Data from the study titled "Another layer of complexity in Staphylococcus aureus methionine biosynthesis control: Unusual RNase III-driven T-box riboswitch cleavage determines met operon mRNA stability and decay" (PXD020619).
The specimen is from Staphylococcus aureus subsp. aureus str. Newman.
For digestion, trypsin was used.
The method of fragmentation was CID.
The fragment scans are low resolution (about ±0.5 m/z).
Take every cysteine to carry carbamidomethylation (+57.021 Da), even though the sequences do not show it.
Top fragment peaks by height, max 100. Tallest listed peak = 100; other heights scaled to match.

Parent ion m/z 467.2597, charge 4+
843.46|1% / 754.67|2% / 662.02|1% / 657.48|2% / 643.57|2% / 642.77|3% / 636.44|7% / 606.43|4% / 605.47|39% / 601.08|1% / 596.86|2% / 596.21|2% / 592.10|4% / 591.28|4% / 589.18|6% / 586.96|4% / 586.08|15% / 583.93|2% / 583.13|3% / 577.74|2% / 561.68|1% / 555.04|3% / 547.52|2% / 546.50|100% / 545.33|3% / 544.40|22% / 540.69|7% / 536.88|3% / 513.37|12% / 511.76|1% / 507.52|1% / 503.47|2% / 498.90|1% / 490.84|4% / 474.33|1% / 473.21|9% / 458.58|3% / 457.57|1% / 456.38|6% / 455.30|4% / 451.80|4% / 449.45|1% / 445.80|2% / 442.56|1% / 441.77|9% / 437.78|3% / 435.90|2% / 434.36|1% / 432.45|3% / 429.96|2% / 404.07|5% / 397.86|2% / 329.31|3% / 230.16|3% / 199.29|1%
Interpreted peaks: 230.16: b2; 441.77: b11+++; 455.30: y4-H2O; 473.21: y4; 474.33: y4 13C; 513.37: y13+++; 536.88: b9++; 544.40: y5; 545.33: y5 13C; 546.50: y14+++; 586.08: b5; 586.96: b5 13C; 605.47: b10++; 657.48: y6
Rank 1: TKVTREEVEHIANLAR - 99%
Modified residues: none; Elemental formula: C79H136N26O26; Calculated mass: 1865.0119 Da; Bonds covered: 7 of 15; Protein match: Aspartyl/glutamyl-tRNA(Asn/Gln) amidotransferase subunit C (gatC, A6QIC9); Position in protein: 2-17; Protein's organism: Staphylococcus aureus; Order not shown by the fragments: T1-K2, T4-R5, E6-E9, N13-R16